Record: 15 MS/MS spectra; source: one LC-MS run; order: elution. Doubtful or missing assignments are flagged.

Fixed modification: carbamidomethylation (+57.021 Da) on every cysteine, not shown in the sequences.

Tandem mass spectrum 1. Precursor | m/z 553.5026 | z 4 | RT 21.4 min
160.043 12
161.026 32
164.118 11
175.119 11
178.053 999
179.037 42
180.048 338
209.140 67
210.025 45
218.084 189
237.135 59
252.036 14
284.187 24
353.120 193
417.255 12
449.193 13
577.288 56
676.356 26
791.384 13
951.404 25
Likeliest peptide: HVAECHQDLAVCDVCNRK (confidence 90%)
Share of listed intensity explained: 12%
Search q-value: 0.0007
Residues the ladder does not order: H1-V2, A3-V11, N16-K18
Ions assigned:
209.140 a2+
237.135 b2+
417.255 y3+
577.288 y4+
676.356 y5+
791.384 y6+
951.404 y7+

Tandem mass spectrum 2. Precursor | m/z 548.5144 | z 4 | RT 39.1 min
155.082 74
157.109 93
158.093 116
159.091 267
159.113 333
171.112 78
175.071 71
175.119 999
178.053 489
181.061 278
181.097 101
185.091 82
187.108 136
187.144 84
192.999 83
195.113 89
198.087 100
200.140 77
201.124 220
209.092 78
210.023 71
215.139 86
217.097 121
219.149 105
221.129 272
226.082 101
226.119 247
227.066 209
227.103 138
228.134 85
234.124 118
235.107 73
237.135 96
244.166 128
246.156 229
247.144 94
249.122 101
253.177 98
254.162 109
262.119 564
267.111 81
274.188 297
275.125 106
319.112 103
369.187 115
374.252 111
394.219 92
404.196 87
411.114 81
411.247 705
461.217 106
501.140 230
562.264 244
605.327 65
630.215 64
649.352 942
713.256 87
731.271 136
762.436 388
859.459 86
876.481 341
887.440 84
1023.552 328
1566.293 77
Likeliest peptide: QDCDKTFSSVFNLTHHVR (confidence 90%)
Share of listed intensity explained: 65%
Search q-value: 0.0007
Residues the ladder does not order: Q1-S8, S9-V10, T14-H15
Ions assigned:
157.109 y1-H2O+
158.093 y1-NH3+
159.113 internal SV-CO
175.071 internal SS
175.119 y1+
187.108 internal SV
187.144 internal LT-CO
200.140 internal NL-CO
215.139 internal LT
217.097 internal FS-H2O
219.149 internal VF-CO
221.129 internal TF-CO
226.082 b2-H2O+
227.066 b2-NH3+
228.134 internal NL
234.124 internal FN-CO
235.107 internal FS
237.135 internal HV
247.144 internal VF
249.122 internal TF
262.119 internal FN
274.188 y2+
275.125 internal HH
394.219 y3-NH3+
411.247 y3+
501.140 b4-H2O+
605.327 y10++
630.215 b5-NH3+
649.352 y5+
731.271 b6-NH3+
762.436 y6+
859.459 y7-NH3+
876.481 y7+
1023.552 y8+

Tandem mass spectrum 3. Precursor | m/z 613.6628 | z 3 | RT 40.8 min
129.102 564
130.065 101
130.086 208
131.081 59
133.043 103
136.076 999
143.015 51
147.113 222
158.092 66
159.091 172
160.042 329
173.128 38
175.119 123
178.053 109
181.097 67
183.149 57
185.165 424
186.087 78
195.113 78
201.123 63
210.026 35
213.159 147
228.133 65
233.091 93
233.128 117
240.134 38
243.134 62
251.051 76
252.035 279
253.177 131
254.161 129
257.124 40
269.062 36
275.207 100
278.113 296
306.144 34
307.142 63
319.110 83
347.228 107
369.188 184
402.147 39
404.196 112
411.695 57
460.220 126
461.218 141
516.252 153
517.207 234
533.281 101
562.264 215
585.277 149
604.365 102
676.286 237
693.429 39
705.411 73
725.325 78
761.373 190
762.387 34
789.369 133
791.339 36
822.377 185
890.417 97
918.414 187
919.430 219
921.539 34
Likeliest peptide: IVAGGAWTYNTTSAVTVK (confidence 90%)
Share of listed intensity explained: 37%
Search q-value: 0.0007
Residues the ladder does not order: I1-V2, A3-T11, S13-V15, T16-V17
Ions assigned:
129.102 y1-H2O+
130.086 y1-NH3+
136.076 Imm-Y
147.113 y1+
159.091 Imm-W
185.165 a2+
186.087 internal AGG
213.159 b2+
228.133 internal VAG
257.124 internal AGGA
347.228 y3+
533.281 y10-H2O++
604.365 y6+
705.411 y7+

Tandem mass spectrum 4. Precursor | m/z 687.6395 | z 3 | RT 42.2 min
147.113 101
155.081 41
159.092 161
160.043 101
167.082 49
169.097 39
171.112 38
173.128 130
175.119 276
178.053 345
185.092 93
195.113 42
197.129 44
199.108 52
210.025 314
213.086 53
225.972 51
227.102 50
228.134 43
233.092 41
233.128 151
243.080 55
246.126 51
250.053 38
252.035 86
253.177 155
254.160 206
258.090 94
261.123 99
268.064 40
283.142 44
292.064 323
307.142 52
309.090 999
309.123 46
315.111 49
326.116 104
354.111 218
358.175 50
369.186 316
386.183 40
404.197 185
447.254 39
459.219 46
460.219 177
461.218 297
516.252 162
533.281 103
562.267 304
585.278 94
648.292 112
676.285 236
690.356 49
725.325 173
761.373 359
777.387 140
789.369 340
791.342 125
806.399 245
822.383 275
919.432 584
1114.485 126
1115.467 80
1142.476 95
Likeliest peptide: RSNDGMIFYDGDKSQDGR (confidence 60%)
Ions assigned:
175.119 y1+
461.218 b8++
562.267 y5+
690.356 y6+

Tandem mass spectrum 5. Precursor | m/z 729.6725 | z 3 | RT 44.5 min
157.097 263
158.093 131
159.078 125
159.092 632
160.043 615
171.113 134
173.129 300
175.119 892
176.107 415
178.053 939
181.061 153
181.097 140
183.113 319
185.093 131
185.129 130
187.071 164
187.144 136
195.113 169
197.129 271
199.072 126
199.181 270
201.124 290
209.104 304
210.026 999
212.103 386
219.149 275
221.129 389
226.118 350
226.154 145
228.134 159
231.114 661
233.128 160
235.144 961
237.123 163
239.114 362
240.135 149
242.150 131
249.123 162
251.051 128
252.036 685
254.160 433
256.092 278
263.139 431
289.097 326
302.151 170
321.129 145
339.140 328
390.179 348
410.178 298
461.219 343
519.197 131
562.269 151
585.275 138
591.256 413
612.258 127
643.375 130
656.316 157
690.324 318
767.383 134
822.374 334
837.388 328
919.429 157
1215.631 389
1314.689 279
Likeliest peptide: YVASGDTGAAAGESLFVSNHAY (confidence 90%)
Share of listed intensity explained: 16%
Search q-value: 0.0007
Residues the ladder does not order: Y1-V2, A3-A9, A10-L15, S18-N19, H20-Y22
Ions assigned:
235.144 a2+
263.139 b2+
390.179 y3+
591.256 y5+
690.324 y6+
822.374 b9+
837.388 y7+

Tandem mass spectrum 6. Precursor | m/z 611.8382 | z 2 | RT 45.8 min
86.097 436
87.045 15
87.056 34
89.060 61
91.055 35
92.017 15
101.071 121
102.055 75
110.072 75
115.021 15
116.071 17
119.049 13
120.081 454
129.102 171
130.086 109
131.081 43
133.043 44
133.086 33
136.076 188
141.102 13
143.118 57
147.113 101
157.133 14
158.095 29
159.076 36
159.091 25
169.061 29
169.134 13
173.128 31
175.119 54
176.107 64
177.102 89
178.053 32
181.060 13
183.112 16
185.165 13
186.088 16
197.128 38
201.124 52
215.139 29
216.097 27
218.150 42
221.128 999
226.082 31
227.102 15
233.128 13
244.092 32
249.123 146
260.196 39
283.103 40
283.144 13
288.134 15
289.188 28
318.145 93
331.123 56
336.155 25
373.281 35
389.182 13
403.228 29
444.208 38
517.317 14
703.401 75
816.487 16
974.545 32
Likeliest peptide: TFSALSQDLLK (confidence 99%)
Share of listed intensity explained: 70%
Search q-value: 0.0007
Residues the ladder does not order: T1-F2, S6-D8
Ions assigned:
86.097 Imm-L/I
101.071 Imm-Q
120.081 Imm-F
129.102 y1-H2O+
130.086 y1-NH3+
131.081 internal SA-CO
147.113 y1+
159.076 internal SA
173.128 internal LS-CO
183.112 internal LS-H2O
201.124 internal LS
216.097 internal SQ
221.128 a2+
244.092 internal QD
249.123 b2+
260.196 y2+
318.145 b3-H2O+
331.123 internal SQD
336.155 b3+
373.281 y3+
389.182 b4-H2O+
444.208 internal LSQD
703.401 y6+
816.487 y7+
974.545 y9+

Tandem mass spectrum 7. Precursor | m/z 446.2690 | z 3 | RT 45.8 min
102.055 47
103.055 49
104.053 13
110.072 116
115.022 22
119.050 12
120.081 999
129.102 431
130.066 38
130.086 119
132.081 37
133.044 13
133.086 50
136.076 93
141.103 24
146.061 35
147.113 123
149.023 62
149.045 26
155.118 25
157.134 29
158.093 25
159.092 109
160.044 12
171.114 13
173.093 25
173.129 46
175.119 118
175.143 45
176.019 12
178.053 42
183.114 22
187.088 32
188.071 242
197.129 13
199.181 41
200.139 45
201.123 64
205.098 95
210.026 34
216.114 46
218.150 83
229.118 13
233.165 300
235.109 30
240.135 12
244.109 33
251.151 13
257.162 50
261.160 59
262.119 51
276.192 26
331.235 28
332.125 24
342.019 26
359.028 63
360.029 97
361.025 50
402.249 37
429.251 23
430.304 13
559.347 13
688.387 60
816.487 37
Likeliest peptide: FLLFKEEVLAK (confidence 99%)
Share of listed intensity explained: 53%
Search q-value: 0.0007
Taxon: Xenopus laevis
Residues the ladder does not order: F1-L2, L3-F4
Ions assigned:
102.055 Imm-E
120.081 Imm-F
129.102 y1-H2O+
130.086 y1-NH3+
147.113 y1+
200.139 y2-H2O+
201.123 y2-NH3+
218.150 y2+
229.118 internal EV
233.165 a2+
261.160 b2+
331.235 y3+
430.304 y4+
559.347 y5+
688.387 y6+
816.487 y7+

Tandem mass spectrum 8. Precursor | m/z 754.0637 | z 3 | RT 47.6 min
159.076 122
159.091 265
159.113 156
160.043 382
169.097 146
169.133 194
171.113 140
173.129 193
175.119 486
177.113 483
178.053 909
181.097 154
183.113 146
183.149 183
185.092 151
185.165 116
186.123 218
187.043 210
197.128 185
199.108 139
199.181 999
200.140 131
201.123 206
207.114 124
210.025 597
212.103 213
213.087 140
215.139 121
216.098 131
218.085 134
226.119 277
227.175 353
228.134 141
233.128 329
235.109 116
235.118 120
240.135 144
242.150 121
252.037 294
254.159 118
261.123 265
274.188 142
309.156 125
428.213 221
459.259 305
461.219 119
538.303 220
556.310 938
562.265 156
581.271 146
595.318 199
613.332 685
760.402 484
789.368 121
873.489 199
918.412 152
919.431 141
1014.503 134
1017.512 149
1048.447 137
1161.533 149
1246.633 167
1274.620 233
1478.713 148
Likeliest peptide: ILSGECRPTPYILFGPPGTGK (confidence 90%)
Share of listed intensity explained: 36%
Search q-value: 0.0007
Residues the ladder does not order: S3-T9, P10-Y11, P17-K21
Ions assigned:
186.123 y2-H2O+
199.181 a2+
216.098 internal GTG
227.175 b2+
309.156 internal GPPG
459.259 y5+
538.303 y6-H2O+
556.310 y6+
595.318 y7-H2O+
613.332 y7+
760.402 y8+
873.489 y9+
1014.503 b9+
1017.512 y19++
1246.633 a11+
1274.620 b11+

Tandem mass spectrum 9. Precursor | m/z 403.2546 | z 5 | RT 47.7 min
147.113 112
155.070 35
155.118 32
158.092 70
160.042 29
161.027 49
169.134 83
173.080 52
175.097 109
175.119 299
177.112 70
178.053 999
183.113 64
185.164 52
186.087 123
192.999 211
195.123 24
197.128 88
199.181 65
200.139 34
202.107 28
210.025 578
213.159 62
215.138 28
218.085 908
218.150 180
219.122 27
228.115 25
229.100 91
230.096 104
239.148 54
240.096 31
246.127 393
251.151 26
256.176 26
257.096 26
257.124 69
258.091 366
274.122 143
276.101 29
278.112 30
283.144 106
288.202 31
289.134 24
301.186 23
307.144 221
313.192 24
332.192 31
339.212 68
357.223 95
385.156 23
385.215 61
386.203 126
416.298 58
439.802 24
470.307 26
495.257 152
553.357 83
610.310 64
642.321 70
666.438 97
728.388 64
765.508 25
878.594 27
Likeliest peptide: RVTLEELPPVLVLHLKR (confidence 90%)
Share of listed intensity explained: 14%
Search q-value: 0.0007
Residues the ladder does not order: R1-V2, L7-V10, L15-K16
Ions assigned:
158.092 y1-NH3+
175.119 y1+
200.139 y3-NH3++
239.148 b2-NH3+
256.176 b2+
339.212 b3-H2O+
357.223 b3+
416.298 y3+
439.802 y7++
470.307 b4+
553.357 y4+
666.438 y5+
728.388 b6+
765.508 y6+
878.594 y7+

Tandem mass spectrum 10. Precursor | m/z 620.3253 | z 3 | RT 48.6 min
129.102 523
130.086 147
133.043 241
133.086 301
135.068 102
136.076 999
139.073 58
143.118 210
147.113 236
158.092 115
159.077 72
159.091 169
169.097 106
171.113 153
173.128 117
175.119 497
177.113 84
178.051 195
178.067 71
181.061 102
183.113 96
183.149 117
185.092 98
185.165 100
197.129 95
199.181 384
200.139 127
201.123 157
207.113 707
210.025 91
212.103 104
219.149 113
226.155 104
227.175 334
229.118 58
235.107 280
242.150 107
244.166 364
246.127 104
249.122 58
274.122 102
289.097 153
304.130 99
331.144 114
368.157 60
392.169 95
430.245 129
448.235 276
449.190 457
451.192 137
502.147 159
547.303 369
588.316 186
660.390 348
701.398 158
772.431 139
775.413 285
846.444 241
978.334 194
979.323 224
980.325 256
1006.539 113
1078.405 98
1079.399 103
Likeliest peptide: ILVCAPSNSAADLVCLR (confidence 90%)
Share of listed intensity explained: 25%
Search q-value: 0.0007
Residues the ladder does not order: V3-A10, C15-L16
Ions assigned:
133.043 Imm-C(cam)
158.092 y1-NH3+
175.119 y1+
199.181 a2+
227.175 b2+
331.144 internal VCA
448.235 y3+
547.303 y4+
660.390 y5+
775.413 y6+
846.444 y7+

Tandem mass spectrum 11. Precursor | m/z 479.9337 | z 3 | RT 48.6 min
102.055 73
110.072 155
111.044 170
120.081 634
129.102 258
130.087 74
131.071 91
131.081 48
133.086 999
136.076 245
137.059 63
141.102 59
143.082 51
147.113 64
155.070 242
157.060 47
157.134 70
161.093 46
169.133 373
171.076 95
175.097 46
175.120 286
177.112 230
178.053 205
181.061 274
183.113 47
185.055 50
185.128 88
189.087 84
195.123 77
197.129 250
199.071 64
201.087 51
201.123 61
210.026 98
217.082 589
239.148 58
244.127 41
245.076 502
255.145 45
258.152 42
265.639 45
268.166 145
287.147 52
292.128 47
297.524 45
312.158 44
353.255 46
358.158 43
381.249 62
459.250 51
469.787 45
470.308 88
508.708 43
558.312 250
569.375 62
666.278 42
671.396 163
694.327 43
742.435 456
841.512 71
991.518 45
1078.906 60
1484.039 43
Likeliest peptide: DELAAPVALVHFR (confidence 99%)
Share of listed intensity explained: 39%
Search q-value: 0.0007
Residues the ladder does not order: D1-E2, H11-F12
Ions assigned:
102.055 Imm-E
110.072 Imm-H
120.081 Imm-F
175.120 y1+
217.082 a2+
245.076 b2+
268.166 internal APV
358.158 b3+
381.249 internal PVAL
459.250 y3+
469.787 y8++
558.312 y4+
671.396 y5+
742.435 y6+
841.512 y7+

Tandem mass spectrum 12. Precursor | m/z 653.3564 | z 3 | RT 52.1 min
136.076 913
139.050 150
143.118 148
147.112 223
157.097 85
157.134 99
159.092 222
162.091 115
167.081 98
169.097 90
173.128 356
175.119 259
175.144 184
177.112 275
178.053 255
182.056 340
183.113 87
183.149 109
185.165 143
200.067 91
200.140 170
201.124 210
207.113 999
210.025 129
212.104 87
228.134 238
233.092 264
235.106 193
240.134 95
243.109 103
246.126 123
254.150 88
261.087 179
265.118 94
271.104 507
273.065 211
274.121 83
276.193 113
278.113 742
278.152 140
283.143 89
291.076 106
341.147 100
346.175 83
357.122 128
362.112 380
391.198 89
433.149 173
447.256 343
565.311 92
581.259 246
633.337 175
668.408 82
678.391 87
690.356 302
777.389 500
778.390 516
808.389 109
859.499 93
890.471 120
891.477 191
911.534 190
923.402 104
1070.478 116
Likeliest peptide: YNIVQMNAITAAHLALSK (confidence 90%)
Share of listed intensity explained: 20%
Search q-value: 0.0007
Residues the ladder does not order: Y1-N2, V4-I9, T10-A12, H13-S17
Ions assigned:
136.076 Imm-Y
147.112 y1+
201.124 y4-NH3++
261.087 b2-NH3+
278.113 b2+
391.198 b3+
668.408 y6+
911.534 y9+

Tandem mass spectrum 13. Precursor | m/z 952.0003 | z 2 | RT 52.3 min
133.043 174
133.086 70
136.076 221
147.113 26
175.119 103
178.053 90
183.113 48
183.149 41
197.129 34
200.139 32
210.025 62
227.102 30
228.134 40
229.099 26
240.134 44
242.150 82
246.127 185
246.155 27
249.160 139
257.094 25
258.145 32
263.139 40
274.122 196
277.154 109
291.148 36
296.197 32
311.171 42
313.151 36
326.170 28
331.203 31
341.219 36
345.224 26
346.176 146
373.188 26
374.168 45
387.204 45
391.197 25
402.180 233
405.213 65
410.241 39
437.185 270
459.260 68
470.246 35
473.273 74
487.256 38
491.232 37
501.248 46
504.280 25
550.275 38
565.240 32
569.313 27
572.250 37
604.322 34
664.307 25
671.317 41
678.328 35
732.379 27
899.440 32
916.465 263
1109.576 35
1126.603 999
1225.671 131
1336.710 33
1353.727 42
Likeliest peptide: YLCLQVPIPSQCVVAR (confidence 99%)
Share of listed intensity explained: 73%
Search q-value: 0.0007
Taxon: Xenopus laevis
Residues the ladder does not order: Y1-L2, P7-I8, P9-S10, C12-V13
Ions assigned:
133.043 Imm-C(cam)
136.076 Imm-Y
175.119 y1+
197.129 internal VP
200.139 internal QV-CO
228.134 internal QV
242.150 internal LQ
246.127 internal LC-CO
246.155 y2+
249.160 a2+
274.122 internal LC
277.154 b2+
313.151 internal PSQ
341.219 internal LQV
345.224 y3+
387.204 internal LCL
402.180 internal CLQ
437.185 b3+
501.248 internal CLQV
550.275 b4+
572.250 internal PSQCV
604.322 y5+
671.317 internal PSQCVV
678.328 b5+
732.379 y6+
899.440 y8-NH3+
916.465 y8+
1109.576 y10-NH3+
1126.603 y10+
1225.671 y11+
1336.710 y12-NH3+
1353.727 y12+

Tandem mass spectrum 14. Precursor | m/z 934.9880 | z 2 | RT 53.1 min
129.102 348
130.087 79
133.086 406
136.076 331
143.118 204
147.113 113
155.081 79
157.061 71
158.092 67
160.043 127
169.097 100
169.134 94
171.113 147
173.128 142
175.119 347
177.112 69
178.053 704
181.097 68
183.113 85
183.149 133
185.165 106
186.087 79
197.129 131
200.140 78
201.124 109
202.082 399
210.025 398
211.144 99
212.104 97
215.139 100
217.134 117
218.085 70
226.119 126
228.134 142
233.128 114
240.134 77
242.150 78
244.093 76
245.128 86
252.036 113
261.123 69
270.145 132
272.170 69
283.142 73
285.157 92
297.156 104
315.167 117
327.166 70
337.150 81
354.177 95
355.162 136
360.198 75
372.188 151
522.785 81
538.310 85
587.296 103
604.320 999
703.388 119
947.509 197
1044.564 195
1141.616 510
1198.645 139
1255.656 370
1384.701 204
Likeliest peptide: SNIGIEGGPPPFVPFGQR (confidence 99%)
Share of listed intensity explained: 55%
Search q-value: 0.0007
Residues the ladder does not order: S1-N2, P11-F12, P14-F15, G16-Q17
Ions assigned:
143.118 internal IG-CO
155.081 internal GP
158.092 y1-NH3+
169.134 internal VP-CO
171.113 internal IG
175.119 y1+
186.087 internal GQ
197.129 internal VP
200.140 internal NI-CO
202.082 b2+
212.104 internal GGP
217.134 internal PF-CO
228.134 internal NI
244.093 internal EGG
245.128 internal PF
285.157 internal NIG
297.156 b3-H2O+
315.167 b3+
354.177 b4-H2O+
355.162 b4-NH3+
360.198 y3+
372.188 b4+
522.785 y9++
587.296 y5-NH3+
604.320 y5+
703.388 y6+
947.509 y8+
1044.564 y9+
1141.616 y10+
1198.645 y11+
1255.656 y12+
1384.701 y13+

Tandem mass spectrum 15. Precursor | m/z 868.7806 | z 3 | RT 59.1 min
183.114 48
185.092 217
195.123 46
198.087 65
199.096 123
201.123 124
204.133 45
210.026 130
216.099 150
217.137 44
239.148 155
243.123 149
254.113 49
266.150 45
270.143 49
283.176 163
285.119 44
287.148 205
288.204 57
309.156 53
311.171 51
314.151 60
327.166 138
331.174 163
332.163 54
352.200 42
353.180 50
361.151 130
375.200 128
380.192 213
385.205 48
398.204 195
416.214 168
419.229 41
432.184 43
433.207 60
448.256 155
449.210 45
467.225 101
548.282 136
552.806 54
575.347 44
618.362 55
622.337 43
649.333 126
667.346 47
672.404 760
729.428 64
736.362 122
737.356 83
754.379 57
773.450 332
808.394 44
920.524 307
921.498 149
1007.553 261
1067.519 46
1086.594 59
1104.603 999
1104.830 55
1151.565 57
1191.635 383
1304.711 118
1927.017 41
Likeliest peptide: GASLSPGPGASVTSMLSPSFTPTSVIR (confidence 90%)
Share of listed intensity explained: 63%
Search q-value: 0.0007
Residues the ladder does not order: G1-S3, L4-S5, P6-P8, G9-M15, T23-V25, I26-R27
Ions assigned:
183.114 internal SL-H2O
185.092 internal SP
198.087 b3-H2O+
201.123 internal SL
216.099 b3+
288.204 y2+
309.156 internal PGPG
311.171 b4-H2O+
314.151 internal SML-H2O
332.163 internal SML
380.192 internal PGPGA
385.205 internal SLSP
398.204 b5-H2O+
416.214 b5+
433.207 internal PSFT
467.225 internal PGPGAS
552.806 y10++
575.347 y5+
649.333 b8-H2O+
667.346 b8+
672.404 y6+
773.450 y7+
920.524 y8+
1007.553 y9+
1086.594 y10-H2O+
1104.603 y10+
1151.565 b14-H2O+
1191.635 y11+
1304.711 y12+

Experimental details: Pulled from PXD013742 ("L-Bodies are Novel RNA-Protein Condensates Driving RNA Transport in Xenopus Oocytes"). Sample organism: Xenopus laevis. The study isolates L-bodies, RNA-protein condensates involved in RNA localization in Xenopus oocytes, and characterizes their proteome. Cross-linked stage II oocyte lysate was separated by size-exclusion chromatography, and void-volume fraction pools were immunoprecipitated with antibodies against an hnRNP protein or Staufen, or with control IgG, for LC-MS/MS. Formaldehyde cross-linked oocyte lysate, Sephacryl S400 size-exclusion, immunoprecipitation of void fractions, tryptic digestion, C18 Sep-Pak desalting; 90 min reversed-phase C18 gradient on Agilent 1200 HPLC with Q Exactive Plus. Digestion protease: trypsin.